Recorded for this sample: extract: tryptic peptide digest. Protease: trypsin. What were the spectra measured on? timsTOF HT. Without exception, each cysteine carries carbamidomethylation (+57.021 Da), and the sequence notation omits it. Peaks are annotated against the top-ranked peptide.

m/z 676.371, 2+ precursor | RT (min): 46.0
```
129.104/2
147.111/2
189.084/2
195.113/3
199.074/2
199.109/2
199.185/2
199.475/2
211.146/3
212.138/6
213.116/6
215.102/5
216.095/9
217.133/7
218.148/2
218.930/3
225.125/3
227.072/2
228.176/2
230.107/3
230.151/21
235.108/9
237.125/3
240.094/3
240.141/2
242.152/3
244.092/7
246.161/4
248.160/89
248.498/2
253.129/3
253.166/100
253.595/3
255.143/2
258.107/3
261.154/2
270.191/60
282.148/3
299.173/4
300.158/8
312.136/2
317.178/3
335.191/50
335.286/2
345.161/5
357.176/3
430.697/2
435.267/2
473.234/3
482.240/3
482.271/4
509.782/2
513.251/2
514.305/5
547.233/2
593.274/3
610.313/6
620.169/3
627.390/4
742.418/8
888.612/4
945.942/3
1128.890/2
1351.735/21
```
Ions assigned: 147.111: y1 +K | 248.160: y2 +T | 335.191: y3 +S | 610.313: y5 +QF | 270.191: b2 +IR | 514.305: b4 +PF | 627.390: b5 +L | 742.418: b6 +D | 230.151: y2-18 | 317.178: y3-18 | 253.166: b2-17 | 189.084: internal ST | 216.095: internal DQ-28 | 244.092: internal DQ | 357.176: internal LDQ | 473.234: internal PFLD
Putative peptide: IRPFLDQFSTK, 0.99
Formula: C63H98N16O17
Explained intensity: 68%
Bond coverage: 7 of 10
Neutral mass: 1350.727 Da
Residues the ladder does not order: I1-R2, P3-F4, Q7-F8